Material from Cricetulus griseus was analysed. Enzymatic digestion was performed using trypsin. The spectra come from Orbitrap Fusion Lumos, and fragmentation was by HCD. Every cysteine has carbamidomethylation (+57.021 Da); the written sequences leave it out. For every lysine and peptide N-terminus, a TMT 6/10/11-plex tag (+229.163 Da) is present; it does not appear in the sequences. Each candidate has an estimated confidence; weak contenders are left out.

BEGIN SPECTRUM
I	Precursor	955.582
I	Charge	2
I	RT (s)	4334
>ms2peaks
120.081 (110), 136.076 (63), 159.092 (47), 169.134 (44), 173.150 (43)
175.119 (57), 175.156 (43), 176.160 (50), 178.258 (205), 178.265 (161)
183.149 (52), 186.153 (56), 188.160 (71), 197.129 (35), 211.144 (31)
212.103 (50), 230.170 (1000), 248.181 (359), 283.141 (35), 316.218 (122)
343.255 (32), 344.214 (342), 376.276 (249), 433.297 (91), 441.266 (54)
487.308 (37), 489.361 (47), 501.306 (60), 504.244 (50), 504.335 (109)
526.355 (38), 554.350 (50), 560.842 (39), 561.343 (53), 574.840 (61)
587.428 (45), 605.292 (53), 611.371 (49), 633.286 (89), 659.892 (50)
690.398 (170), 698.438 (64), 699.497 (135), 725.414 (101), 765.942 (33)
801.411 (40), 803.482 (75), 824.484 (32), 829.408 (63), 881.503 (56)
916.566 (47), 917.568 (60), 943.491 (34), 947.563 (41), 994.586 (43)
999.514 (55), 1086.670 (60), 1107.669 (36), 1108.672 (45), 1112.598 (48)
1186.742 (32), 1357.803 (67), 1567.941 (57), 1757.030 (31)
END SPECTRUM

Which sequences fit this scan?
NPLGNVGLLIGEAGK (prob. 99%)

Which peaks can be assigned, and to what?
ion	m/z
y1	376.276
y2	433.297
y3	504.335
y5	690.398
y6	803.482
y7	916.566
y9	1086.670
b1	344.214
b2	441.266
b3	554.350
b4	611.371
b5	725.414
b6	824.484
b7	881.503
b8	994.586
b9	1107.669
y3-NH3	487.308
a1	316.218
a3	526.355
cleaved tag	230.170
b9+i	1108.672

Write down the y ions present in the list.
y1, y2, y3, y5, y6, y7 and y9.

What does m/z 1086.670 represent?
The m/z 1086.670 peak is y9, meaning the last 9 residues (GLLIGEAGK), charge 1+.

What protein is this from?
Very long-chain specific acyl-CoA dehydrogenase, mitochondrial (Acadvl, G3GYA2), residues 490 to 504.

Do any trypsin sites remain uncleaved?
Missed cleavages: none.